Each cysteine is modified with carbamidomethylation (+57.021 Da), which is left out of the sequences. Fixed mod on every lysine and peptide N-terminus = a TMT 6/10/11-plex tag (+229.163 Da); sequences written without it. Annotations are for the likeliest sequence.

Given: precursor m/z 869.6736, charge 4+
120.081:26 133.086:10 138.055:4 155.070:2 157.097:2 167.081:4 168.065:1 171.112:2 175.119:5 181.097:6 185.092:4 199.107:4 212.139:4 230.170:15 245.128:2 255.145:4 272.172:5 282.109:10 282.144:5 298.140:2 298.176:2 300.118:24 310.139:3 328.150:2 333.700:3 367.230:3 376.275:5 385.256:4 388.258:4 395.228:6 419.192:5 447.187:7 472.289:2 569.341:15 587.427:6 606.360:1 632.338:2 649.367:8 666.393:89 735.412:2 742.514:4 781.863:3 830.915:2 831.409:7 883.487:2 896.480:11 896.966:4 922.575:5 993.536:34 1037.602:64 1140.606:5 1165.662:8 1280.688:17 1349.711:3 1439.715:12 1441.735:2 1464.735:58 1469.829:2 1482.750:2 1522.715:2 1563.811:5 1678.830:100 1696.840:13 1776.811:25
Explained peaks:
| m/z | ion |
|---|---|
| 120.081 | immonium F |
| 157.097 | PS-CO internal |
| 167.081 | PS-H2O internal |
| 171.112 | PT-CO internal |
| 175.119 | y1 |
| 181.097 | PT-H2O internal |
| 185.092 | PS internal |
| 199.107 | PT internal |
| 230.170 | tag ion |
| 245.128 | FP internal |
| 255.145 | y2-NH3 |
| 272.172 | y2 |
| 282.109 | PSD-H2O internal |
| 282.144 | PPS internal |
| 298.176 | PSL internal |
| 300.118 | PSD internal |
| 310.139 | PTE-H2O internal |
| 328.150 | PTE internal |
| 333.700 | y6^2+ |
| 385.256 | y3 |
| 388.258 | b3^2+ |
| 395.228 | PPSL internal |
| 447.187 | FPSD internal |
| 472.289 | y4 |
| 569.341 | y5 |
| 587.427 | b1 |
| 632.338 | b7-NH3^2+ |
| 649.367 | y6-NH3 |
| 666.393 | y6 |
| 781.863 | b9^2+ |
| 896.480 | y8 |
| 922.575 | b4 |
| 993.536 | y9 |
| 1037.602 | b5 |
| 1140.606 | y10 |
| 1165.662 | b6 |
| 1280.688 | b7 |
| 1349.711 | b8-H3PO4 |
| 1439.715 | y13 |
| 1464.735 | b9-H3PO4 |
| 1563.811 | b10-H3PO4 |
| 1678.830 | b11-H3PO4 |
| 1776.811 | b11 |
Candidate sequences:
- KTSFDQDS[Phospho]DVDIFPSDFPTEPPSLPR - 0.98
Modifications: phosphorylation on S8 | Precursor error: +0.4 ppm | Matched intensity: 89% | From protein: DNA topoisomerase 2-beta (TOP2B, Q02880) | Observed mass: 3474.665 Da

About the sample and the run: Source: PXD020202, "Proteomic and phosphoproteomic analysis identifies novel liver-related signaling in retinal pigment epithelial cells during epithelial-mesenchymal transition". This sample is of Homo sapiens origin. Urea lysis, reduction/alkylation, trypsin digestion, TMT 10-plex labelling, high-pH reversed-phase fractionation (24 global, 12 Fe3+-IMAC phospho fractions), nano C18 LC on Q Exactive, data-dependent HCD top 12. The sample: strain: hiPSC-derived retinal pigment epithelium (from IMR-90 fibroblast iPSCs); material: cells. Cleaved with trypsin. What were the spectra measured on? Q Exactive. Fragments with a clear isotope pattern were recalculated as singly charged ions.